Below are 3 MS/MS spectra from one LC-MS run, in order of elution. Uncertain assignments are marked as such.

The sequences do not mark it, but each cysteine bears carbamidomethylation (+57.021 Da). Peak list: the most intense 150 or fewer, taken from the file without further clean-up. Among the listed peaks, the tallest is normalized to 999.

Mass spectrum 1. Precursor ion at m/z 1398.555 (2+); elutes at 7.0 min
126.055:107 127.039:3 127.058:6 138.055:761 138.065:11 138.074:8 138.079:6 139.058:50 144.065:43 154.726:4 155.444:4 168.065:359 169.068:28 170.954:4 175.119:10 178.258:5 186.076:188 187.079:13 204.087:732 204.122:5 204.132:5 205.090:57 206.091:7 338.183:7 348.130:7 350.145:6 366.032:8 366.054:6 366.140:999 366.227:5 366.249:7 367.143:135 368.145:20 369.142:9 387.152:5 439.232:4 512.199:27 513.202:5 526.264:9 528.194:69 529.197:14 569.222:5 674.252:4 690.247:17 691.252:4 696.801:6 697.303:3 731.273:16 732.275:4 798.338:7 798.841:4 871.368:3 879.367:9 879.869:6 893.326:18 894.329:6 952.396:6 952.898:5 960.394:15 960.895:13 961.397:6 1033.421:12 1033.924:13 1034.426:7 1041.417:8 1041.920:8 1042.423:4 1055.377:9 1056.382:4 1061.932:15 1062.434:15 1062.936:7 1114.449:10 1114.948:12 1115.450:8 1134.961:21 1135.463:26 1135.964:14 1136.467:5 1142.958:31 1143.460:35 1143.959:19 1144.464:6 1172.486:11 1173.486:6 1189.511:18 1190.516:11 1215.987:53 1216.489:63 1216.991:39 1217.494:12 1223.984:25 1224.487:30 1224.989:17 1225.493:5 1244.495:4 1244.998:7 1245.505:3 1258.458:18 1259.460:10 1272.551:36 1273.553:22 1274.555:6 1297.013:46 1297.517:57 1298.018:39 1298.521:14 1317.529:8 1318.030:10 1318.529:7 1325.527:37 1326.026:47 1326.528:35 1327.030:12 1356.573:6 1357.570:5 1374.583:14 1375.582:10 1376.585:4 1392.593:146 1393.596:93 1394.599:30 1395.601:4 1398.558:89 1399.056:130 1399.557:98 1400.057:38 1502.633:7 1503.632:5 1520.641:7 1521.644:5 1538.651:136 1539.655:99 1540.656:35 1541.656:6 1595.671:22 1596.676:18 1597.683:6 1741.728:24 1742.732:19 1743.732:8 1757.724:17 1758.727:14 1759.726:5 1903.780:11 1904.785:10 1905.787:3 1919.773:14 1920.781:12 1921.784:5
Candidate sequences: no confident match

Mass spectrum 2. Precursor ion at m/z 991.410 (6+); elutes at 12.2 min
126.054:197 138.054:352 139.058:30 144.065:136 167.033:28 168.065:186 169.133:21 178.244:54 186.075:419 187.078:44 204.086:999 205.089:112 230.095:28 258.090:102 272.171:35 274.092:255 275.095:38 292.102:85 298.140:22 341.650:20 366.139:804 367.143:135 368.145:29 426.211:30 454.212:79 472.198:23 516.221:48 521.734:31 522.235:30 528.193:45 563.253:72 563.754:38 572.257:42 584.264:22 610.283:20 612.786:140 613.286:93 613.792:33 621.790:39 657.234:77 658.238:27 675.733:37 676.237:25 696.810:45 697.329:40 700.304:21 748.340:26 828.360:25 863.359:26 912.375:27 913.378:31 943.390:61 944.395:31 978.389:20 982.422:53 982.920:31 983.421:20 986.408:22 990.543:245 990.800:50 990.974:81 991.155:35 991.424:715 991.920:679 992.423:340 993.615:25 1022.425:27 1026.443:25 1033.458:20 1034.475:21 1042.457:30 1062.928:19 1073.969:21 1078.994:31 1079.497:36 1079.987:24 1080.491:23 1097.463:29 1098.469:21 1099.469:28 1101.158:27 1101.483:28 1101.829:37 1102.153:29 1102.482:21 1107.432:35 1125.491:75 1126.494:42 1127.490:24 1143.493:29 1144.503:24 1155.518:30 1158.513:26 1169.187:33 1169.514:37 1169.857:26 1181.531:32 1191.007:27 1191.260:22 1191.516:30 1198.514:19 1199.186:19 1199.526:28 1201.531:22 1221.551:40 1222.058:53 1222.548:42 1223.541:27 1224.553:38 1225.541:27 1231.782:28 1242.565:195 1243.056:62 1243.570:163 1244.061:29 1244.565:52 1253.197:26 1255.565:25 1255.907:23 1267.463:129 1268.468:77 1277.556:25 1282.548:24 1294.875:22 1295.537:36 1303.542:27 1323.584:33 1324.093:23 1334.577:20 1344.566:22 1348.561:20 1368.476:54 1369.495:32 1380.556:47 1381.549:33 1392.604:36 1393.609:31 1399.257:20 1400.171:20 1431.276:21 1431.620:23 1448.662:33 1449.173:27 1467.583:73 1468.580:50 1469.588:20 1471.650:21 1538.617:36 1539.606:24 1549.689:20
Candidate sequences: none found

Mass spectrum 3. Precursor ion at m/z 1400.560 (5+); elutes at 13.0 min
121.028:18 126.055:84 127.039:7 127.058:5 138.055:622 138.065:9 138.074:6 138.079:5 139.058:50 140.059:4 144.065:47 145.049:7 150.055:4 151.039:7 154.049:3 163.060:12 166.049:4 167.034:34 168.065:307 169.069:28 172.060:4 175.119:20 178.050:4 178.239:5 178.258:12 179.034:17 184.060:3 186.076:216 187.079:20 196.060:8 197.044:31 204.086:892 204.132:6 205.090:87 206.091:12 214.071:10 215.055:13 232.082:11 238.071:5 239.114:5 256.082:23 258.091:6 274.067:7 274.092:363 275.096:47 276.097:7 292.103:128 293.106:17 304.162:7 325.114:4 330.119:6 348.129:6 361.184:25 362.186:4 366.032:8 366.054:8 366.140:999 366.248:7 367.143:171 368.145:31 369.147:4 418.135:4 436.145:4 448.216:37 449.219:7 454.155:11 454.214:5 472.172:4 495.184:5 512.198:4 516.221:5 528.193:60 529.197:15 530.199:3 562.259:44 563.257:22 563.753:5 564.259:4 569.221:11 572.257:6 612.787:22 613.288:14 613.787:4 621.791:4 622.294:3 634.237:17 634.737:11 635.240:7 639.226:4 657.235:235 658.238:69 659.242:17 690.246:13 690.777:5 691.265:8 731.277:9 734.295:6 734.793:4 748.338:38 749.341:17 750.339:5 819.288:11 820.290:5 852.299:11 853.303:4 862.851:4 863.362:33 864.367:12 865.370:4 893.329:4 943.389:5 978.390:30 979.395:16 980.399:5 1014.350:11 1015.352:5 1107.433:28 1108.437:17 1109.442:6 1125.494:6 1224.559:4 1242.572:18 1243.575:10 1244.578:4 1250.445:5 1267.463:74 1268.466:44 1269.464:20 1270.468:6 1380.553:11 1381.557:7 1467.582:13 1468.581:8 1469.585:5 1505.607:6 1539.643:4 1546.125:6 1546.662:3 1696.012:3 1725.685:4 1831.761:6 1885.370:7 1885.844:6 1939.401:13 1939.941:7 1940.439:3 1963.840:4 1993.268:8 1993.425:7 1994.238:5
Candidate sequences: no peptide assigned

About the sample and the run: The specimen is from Homo sapiens. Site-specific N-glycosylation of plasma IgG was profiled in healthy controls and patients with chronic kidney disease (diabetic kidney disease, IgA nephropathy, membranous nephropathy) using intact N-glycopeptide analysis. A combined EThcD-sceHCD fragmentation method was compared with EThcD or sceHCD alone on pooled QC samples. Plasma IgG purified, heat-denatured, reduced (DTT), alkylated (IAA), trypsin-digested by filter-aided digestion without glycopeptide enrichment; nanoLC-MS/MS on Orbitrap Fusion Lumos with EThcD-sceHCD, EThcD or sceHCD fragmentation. Conditions of this sample: run type: pooled QC. Protease: trypsin. Instrument and fragmentation method: Orbitrap Fusion Lumos, HCD.